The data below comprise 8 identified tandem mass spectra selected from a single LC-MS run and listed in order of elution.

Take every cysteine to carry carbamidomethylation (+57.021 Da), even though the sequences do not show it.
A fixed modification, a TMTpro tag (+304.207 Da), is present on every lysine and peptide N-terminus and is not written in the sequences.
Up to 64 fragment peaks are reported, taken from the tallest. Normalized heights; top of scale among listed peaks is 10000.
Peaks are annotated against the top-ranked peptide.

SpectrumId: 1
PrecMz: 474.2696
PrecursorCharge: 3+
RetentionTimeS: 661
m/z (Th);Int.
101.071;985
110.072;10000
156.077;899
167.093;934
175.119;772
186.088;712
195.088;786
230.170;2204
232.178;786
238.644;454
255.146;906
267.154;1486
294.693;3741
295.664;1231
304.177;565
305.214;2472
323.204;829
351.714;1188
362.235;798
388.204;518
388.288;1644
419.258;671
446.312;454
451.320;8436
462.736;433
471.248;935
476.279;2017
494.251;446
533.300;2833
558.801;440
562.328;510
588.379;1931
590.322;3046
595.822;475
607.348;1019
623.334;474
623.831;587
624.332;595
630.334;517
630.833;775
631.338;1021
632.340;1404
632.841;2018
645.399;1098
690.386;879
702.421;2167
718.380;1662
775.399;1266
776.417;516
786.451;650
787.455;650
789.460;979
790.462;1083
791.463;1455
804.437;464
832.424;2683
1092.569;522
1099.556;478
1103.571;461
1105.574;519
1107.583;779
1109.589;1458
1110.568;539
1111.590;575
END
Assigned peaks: 101.071 imm Q, 110.072 imm H, 167.093 internal GH-CO, 186.088 internal GQ, 195.088 internal GH, 294.693 y(2)++, 305.214 tag ion, 323.204 y(3)++, 351.714 y(4)++, 362.235 b(1), 419.258 b(2), 451.320 y(1), 476.279 b(3), 533.300 b(4), 562.328 a(5), 588.379 y(2), 590.322 b(5), 645.399 y(3), 690.386 a(6), 702.421 y(4), 718.380 b(6), 775.399 b(7), 832.424 b(8)
Peptide candidates:
1. GGGGGQGGHK selected as M+1: almost certain, 99%
Mods: only the fixed ones
Calculated mass: 1418.7876 Da
Backbone bonds with an ion: 9 of 9
Precursor neutral mass: 1419.787 Da (M+1 peak)
Order not shown by the fragments: none

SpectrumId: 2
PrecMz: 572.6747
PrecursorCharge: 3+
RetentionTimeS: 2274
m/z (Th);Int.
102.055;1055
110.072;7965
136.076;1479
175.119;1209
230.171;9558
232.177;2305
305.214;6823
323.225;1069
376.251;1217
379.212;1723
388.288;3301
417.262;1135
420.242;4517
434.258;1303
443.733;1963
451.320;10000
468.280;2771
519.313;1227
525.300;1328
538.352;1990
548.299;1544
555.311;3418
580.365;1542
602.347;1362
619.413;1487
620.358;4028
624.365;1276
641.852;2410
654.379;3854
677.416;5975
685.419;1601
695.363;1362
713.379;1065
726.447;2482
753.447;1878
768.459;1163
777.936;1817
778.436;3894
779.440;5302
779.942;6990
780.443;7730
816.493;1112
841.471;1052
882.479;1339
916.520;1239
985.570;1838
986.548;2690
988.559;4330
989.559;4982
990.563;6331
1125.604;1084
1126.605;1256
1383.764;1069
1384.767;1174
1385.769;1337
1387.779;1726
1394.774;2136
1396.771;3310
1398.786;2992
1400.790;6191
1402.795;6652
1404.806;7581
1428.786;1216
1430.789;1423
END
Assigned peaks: 102.055 imm E, 136.076 imm Y, 305.214 tag ion, 417.262 y(4)++, 451.320 y(1), 468.280 b(1), 555.311 b(2), 580.365 y(2), 624.365 y(8)++, 654.379 b(3), 677.416 y(3), 753.447 b(4), 816.493 y(4)-NH3
Peptide candidates:
1. YSVVERPEK selected as M+1: almost certain, 99%
Mods: only the fixed ones
Calculated mass: 1713.9911 Da
Backbone bonds with an ion: 8 of 8
Precursor neutral mass: 1715.002 Da (M+1 peak)
Order not shown by the fragments: none

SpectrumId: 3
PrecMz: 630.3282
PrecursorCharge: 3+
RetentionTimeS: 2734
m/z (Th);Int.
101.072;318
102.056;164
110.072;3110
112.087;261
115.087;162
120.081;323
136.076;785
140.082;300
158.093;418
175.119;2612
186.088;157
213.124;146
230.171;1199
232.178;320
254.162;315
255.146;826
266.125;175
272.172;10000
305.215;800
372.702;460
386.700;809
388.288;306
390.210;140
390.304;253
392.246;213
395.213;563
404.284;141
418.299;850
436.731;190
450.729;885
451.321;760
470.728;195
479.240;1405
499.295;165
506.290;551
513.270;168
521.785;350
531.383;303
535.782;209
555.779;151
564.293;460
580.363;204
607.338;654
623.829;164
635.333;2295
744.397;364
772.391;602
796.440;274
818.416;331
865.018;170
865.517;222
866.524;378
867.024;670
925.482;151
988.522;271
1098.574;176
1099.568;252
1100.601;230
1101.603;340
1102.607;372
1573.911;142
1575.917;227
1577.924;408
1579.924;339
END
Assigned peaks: 101.072 imm Q, 102.056 imm E, 110.072 imm H, 112.087 imm R-NH3, 120.081 imm F, 158.093 y(1)-NH3, 175.119 y(1), 186.088 internal QG, 254.162 y(2)-H2O, 255.146 y(2)-NH3, 266.125 internal HQ, 272.172 y(2), 305.215 tag ion, 386.700 b(4)++, 392.246 b(1), 450.729 b(5)++, 470.728 b(6)-NH3++, 479.240 b(6)++, 506.290 b(2), 535.782 b(7)++, 555.779 b(8)-NH3++, 564.293 b(8)++, 607.338 a(3), 635.333 b(3), 744.397 a(4), 772.391 b(4), 818.416 y(7), 988.522 y(9), 1098.574 y(10)-H2O, 1099.568 y(10)-H2O isotope
Peptide candidates:
1. SNEHQGIGFLNDPR selected as M+1: almost certain, 99%
Mods: only the fixed ones
Calculated mass: 1886.9560 Da
Backbone bonds with an ion: 10 of 13
Source protein: Regulator of nonsense transcripts 1 homolog (UPF1, Q9FJR0)
Position in protein: 864-877
Precursor neutral mass: 1887.963 Da (M+1 peak)
Order not shown by the fragments: F9-D12

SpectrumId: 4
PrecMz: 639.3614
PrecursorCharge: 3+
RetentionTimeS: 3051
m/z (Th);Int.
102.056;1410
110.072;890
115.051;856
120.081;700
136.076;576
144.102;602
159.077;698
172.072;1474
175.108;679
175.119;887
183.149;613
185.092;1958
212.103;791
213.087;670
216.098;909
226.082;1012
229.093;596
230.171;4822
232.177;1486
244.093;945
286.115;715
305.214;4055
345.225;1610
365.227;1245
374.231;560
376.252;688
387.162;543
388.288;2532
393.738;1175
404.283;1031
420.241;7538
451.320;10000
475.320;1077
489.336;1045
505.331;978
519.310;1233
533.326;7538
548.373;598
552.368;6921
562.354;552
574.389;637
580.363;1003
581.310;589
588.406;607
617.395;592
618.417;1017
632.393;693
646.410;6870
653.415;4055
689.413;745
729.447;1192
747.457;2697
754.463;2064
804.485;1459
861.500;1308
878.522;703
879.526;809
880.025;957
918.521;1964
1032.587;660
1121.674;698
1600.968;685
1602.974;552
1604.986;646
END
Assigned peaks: 102.056 imm E, 115.051 internal GG, 159.077 internal TG, 172.072 internal GN, 216.098 internal TGG, 226.082 internal NE-H2O, 229.093 internal GGN, 244.093 internal NE, 286.115 internal GGGN, 305.214 tag ion, 420.241 b(1), 451.320 y(1), 505.331 a(2), 533.326 b(2), 552.368 y(2), 618.417 a(3), 646.410 b(3), 653.415 y(3), 729.447 b(4)-H2O, 747.457 b(4), 754.463 y(4), 804.485 b(5), 861.500 b(6), 918.521 b(7)
Peptide candidates:
1. DLLTGGGNETTTK selected as M+1: almost certain, 99%
Mods: only the fixed ones
Calculated mass: 1914.0555 Da
Backbone bonds with an ion: 11 of 12
Precursor neutral mass: 1915.062 Da (M+1 peak)
Order not shown by the fragments: N8-E9

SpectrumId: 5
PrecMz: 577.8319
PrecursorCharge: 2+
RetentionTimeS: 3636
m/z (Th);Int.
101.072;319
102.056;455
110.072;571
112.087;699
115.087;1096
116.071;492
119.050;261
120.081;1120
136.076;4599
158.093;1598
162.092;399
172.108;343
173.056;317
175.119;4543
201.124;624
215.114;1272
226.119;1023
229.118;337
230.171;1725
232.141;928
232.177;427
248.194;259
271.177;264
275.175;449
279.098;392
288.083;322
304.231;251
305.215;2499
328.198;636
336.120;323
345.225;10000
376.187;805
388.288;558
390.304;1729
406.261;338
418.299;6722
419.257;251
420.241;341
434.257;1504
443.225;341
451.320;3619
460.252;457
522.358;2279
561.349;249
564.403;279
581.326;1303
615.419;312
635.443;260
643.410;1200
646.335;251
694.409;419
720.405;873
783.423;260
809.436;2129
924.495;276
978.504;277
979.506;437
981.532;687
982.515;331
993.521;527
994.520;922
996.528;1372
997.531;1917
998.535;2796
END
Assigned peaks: 102.056 imm E, 112.087 imm R-NH3, 120.081 imm F, 158.093 y(1)-NH3, 175.119 y(1), 215.114 y(2)-NH3, 232.141 y(2), 305.215 tag ion, 328.198 y(3)-NH3, 345.225 y(3), 376.187 internal FID, 406.261 a(1), 434.257 b(1), 443.225 y(4)-NH3, 460.252 y(4), 581.326 b(2), 694.409 b(3), 720.405 y(6), 809.436 b(4)
Peptide candidates:
1. EFIDIGR selected as M+1: almost certain, 99%
Mods: only the fixed ones
Calculated mass: 1152.6464 Da
Backbone bonds with an ion: 6 of 6
Precursor neutral mass: 1153.649 Da (M+1 peak)
Order not shown by the fragments: none

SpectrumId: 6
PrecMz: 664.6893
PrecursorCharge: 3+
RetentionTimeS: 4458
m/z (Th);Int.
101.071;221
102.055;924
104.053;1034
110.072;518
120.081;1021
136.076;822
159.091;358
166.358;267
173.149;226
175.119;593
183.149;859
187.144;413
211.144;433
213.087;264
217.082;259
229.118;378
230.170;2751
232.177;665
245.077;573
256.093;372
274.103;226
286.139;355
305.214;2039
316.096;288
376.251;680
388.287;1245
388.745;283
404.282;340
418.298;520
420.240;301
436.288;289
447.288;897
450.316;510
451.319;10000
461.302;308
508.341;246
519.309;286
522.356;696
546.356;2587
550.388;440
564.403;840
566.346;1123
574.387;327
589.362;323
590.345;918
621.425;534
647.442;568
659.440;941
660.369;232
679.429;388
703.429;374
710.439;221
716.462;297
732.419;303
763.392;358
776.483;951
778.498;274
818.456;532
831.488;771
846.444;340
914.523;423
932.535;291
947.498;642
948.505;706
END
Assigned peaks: 102.055 imm E, 104.053 imm M, 305.214 tag ion, 420.240 b(1), 451.319 y(1), 519.309 b(2), 522.356 y(2), 590.345 b(3), 703.429 b(4), 710.439 y(4), 818.456 b(5), 947.498 b(6), 948.505 b(6) isotope
Peptide candidates:
1. DVALDEMMASTAK selected as M+2: almost certain, 99%
Mods: only the fixed ones
Calculated mass: 1989.0408 Da
Backbone bonds with an ion: 9 of 12
Precursor neutral mass: 1991.046 Da (M+2 peak)
Order not shown by the fragments: M7-A9, S10-T11

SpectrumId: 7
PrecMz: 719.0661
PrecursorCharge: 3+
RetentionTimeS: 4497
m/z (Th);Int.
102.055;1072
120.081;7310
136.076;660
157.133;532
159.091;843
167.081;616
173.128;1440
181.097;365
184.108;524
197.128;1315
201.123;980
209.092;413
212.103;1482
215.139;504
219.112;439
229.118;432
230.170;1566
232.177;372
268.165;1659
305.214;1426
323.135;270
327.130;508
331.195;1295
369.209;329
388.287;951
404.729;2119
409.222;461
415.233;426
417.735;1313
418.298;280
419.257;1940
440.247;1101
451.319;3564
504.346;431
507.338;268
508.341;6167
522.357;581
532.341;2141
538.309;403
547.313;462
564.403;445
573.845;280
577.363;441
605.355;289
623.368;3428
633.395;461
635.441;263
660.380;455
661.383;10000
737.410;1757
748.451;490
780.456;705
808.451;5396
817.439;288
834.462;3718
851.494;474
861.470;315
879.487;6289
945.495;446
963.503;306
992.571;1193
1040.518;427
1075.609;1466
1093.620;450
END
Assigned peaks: 102.055 imm E, 120.081 imm F, 173.128 internal TV-CO, 184.108 internal PN-CO, 197.128 internal LT-H2O, 201.123 internal TV, 212.103 internal PN, 215.139 internal LT, 219.112 internal FA, 229.118 internal VE, 305.214 tag ion, 327.130 internal PNN[+0.9840], 369.209 y(4)++, 409.222 y(5)-NH3++, 417.735 y(5)++, 419.257 b(1), 451.319 y(1), 504.346 a(2), 508.341 y(2), 532.341 b(2), 605.355 y(3)-H2O, 623.368 y(3), 661.383 b(3), 737.410 y(4), 780.456 a(4), 808.451 b(4), 817.439 y(5)-NH3, 834.462 y(5), 851.494 a(5), 861.470 b(5)-H2O, 879.487 b(5), 945.495 y(6)-H2O, 963.503 y(6), 992.571 b(6), 1075.609 b(7)-H2O, 1093.620 b(7)
Peptide candidates:
1. NLEFALTVEPNN[+0.9840]GK: almost certain, 99%
Mods: deamidation on N12
Calculated mass: 2154.1818 Da
Backbone bonds with an ion: 13 of 13
Precursor neutral mass: 2154.176 Da
Order not shown by the fragments: none

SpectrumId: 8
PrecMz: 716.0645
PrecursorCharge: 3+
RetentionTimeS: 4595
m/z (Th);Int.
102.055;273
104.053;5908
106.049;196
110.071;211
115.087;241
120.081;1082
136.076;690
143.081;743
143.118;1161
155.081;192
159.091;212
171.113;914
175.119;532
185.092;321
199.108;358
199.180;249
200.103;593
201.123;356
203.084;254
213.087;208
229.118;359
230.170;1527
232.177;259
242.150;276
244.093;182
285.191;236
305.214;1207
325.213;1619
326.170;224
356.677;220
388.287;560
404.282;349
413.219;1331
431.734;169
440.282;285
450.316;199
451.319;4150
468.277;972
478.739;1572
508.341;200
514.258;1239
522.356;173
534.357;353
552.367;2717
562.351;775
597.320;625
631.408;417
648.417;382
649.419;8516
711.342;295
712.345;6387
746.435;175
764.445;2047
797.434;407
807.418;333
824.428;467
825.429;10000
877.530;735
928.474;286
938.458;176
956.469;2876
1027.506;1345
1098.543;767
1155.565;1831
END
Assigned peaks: 102.055 imm E, 104.053 imm M, 115.087 internal AA-CO, 136.076 imm Y, 143.081 internal AA, 143.118 internal GI-CO, 171.113 internal GI, 185.092 internal DP-CO, 199.108 internal PT, 200.103 internal AAG, 201.123 internal DL-CO, 203.084 internal MA, 213.087 internal DP, 229.118 internal DL, 242.150 internal AGI, 305.214 tag ion, 325.213 y(3)++, 326.170 internal IDP, 440.282 a(1), 451.319 y(1), 468.277 b(1), 534.357 y(2)-H2O, 552.367 y(2), 597.320 b(2), 631.408 y(3)-H2O, 649.419 y(3), 712.345 b(3), 746.435 y(4)-H2O, 764.445 y(4), 797.434 a(4), 807.418 b(4)-H2O, 825.429 b(4), 877.530 y(5), 928.474 a(5), 938.458 b(5)-H2O, 956.469 b(5), 1027.506 b(6), 1098.543 b(7), 1155.565 b(8)
Peptide candidates:
1. YEDLMAAGIIDPTK selected as M+1: almost certain, 99%
Mods: only the fixed ones
Calculated mass: 2144.1684 Da
Backbone bonds with an ion: 13 of 13
Precursor neutral mass: 2145.172 Da (M+1 peak)
Order not shown by the fragments: none

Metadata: The sample is from Arabidopsis thaliana. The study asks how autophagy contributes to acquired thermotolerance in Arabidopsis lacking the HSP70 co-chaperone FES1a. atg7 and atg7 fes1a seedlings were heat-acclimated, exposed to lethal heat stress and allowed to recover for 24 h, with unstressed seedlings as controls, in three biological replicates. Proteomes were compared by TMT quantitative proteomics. Experimental condition: material: seedlings; medium: MS solid medium. Protease for the digest: trypsin. Measured on Q Exactive HF (HCD).